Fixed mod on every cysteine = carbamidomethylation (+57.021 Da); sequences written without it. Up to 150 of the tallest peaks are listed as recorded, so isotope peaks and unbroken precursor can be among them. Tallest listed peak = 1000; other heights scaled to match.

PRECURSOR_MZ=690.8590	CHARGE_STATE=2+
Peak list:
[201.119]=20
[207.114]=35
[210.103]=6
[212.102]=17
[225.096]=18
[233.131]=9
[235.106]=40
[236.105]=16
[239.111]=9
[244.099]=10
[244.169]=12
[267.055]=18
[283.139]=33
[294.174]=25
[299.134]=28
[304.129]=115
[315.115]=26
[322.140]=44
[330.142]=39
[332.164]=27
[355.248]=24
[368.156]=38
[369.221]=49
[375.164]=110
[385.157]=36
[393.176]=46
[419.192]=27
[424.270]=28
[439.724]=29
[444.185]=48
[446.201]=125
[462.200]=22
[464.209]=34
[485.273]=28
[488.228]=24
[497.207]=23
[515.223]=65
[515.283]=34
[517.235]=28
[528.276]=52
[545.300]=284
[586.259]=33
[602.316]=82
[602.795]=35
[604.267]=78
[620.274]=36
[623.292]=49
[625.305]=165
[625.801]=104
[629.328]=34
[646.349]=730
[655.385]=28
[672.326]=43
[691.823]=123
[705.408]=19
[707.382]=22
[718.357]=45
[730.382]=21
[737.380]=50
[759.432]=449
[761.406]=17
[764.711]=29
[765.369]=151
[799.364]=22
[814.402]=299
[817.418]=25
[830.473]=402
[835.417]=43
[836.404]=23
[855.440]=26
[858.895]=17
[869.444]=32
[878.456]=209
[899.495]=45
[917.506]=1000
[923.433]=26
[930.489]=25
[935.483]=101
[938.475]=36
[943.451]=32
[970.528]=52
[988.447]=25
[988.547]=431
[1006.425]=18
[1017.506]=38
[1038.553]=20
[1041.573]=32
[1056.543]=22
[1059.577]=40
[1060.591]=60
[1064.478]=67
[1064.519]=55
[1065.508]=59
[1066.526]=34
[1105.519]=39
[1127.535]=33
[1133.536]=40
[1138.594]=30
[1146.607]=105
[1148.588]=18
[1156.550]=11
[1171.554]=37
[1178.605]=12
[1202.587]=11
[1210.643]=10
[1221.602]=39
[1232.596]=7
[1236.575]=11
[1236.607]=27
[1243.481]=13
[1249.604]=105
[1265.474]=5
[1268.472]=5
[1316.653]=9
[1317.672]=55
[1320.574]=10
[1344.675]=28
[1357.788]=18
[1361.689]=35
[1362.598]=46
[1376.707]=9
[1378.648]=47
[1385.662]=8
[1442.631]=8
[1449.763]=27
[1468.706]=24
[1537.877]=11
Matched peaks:
545.300  y5
646.349  y6
759.432  y7
830.473  y8
917.506  y9
988.547  y10
1059.577  y11
1146.607  y12
235.106  b2
322.140  b3
393.176  b4
464.209  b5
836.404  b9
528.276  y5-NH3
629.328  y6-NH3
899.495  y9-H2O
970.528  y10-H2O
1041.573  y11-H2O
304.129  b3-H2O
375.164  b4-H2O
446.201  b5-H2O
604.267  b7-H2O
207.114  a2
Assignment: SFSAASAITPSVSR (0.99)
Elemental formula: C59H97N17O21
Calculated monoisotopic mass: 1379.7045 Da
Intensity explained: 52%
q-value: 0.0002
Source protein: Keratin, type II cytoskeletal 5 (Krt5, Q922U2)
Order not shown by the fragments: S1-F2, P10-R14

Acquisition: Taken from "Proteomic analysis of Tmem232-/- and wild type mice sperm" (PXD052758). The biological source of the sample is Mus musculus. The sample: material: sperm from caudal epididymis; time: 8 weeks old; multiplexed genotypes: Tmem232 knockout and wild type. The peptides result from digestion with trypsin. The instrument used was timsTOF Pro. Charge deconvolution was applied to those fragments whose charge was readable.